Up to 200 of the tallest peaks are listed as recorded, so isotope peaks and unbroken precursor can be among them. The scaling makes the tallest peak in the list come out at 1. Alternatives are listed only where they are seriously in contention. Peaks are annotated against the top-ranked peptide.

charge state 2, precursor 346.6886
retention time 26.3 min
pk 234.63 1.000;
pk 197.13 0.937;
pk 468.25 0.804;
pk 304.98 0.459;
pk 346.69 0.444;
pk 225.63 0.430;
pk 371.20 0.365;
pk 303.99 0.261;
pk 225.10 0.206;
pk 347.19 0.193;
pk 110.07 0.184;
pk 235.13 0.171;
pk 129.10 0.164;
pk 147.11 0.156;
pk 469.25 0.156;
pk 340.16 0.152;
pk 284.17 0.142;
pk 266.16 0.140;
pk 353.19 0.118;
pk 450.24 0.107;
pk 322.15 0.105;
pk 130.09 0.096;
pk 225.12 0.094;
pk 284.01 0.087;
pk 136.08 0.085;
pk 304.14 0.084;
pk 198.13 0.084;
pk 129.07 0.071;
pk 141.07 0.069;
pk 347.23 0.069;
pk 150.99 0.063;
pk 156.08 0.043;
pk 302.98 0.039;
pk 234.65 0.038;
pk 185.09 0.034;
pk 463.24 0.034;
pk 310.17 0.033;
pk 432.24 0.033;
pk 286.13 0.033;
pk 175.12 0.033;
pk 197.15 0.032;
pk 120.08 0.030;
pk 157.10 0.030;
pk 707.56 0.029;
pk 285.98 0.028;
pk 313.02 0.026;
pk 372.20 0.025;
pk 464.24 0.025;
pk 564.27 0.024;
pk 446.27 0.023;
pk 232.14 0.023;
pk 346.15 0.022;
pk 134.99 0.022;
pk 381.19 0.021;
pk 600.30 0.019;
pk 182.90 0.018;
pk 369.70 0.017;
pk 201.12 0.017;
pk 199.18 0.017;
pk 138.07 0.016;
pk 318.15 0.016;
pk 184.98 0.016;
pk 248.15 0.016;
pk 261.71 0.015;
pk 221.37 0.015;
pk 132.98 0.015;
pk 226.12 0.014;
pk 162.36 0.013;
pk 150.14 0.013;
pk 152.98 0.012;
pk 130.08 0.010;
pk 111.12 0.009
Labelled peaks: 147.11: y1 +K, 284.17: y2 +H, 371.20: y3 +S, 468.25: y4 +P, 234.63: y4^2, 225.12: b2 +(pyro)-QL, 129.10: y1-H2O, 130.09: y1-NH3, 266.16: y2-H2O, 353.19: y3-H2O, 450.24: y4-H2O, 225.63: y4-H2O^2, 226.12: y4-NH3^2, 197.13: a2, 346.69: precursor^2, 157.10: int(PS-CO), 185.09: int(PS), 225.10: int(SH), 304.14: int(PSH-H2O), 322.15: int(PSH), 110.07: immonium H, 198.13: a2+i, 235.13: y4^2+i, 347.19: precursor^2+i, 372.20: y3+i, 469.25: y4+i
First choice: (pyro)-QLPSHK [0.90]
Formula: C31H49N9O9
Calculated monoisotopic mass: 691.3653 Da
Precursor mass error: -3.9 ppm
Bond coverage: 4 of 5
Measured neutral mass: 691.363 Da
Stretches of unproven order: Q1-L2

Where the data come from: organism=Homo sapiens. Peptides were generated by digestion with trypsin. How were the ions fragmented? By HCD.